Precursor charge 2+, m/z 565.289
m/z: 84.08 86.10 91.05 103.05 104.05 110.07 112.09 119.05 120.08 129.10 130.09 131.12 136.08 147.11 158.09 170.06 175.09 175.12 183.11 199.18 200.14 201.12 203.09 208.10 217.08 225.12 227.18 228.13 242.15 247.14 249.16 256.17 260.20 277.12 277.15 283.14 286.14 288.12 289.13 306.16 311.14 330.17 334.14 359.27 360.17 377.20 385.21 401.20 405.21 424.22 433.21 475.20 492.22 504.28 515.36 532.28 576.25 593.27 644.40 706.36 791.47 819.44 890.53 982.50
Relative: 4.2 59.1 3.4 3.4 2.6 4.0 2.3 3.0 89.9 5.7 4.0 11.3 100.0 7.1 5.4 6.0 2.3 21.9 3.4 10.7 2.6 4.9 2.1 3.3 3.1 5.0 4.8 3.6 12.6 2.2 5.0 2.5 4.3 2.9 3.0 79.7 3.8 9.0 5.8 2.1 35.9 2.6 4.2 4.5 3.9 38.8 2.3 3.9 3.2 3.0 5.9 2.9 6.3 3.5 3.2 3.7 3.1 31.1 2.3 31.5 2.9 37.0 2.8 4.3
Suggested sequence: FYLITDAMR (0.99)
Modifications: none; Formula: C52H80N12O14S; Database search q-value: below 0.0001; Neutral mass: 1128.563 Da; Order taken from the database: none
Fragment matches:
- 86.10: L/I immonium
- 104.05: M immonium
- 112.09: R-NH3 immonium
- 120.08: F immonium
- 136.08: Y immonium
- 158.09: y1-NH3
- 175.09: internal AM-CO
- 175.12: y1
- 199.18: internal LI-CO
- 203.09: internal AM
- 217.08: internal TD
- 227.18: internal LI
- 249.16: internal YL-CO
- 277.15: internal YL
- 283.14: a2
- 288.12: internal TDA
- 289.13: y2-NH3
- 306.16: y2
- 311.14: b2
- 330.17: internal ITD
- 360.17: y3-NH3
- 377.20: y3
- 401.20: internal ITDA
- 424.22: b3
- 475.20: y4-NH3
- 492.22: y4
- 576.25: y5-NH3
- 593.27: y5
- 706.36: y6
- 819.44: y7
- 982.50: y8

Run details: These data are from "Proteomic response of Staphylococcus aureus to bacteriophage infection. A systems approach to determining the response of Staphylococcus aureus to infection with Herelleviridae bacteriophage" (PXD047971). Source species: Staphylococcus aureus. Experimental condition: strain: SA191REV (sequence type 239); material: cells; medium: LB. Proteolytic enzyme: trypsin. Instrument of acquisition: Q Exactive HF.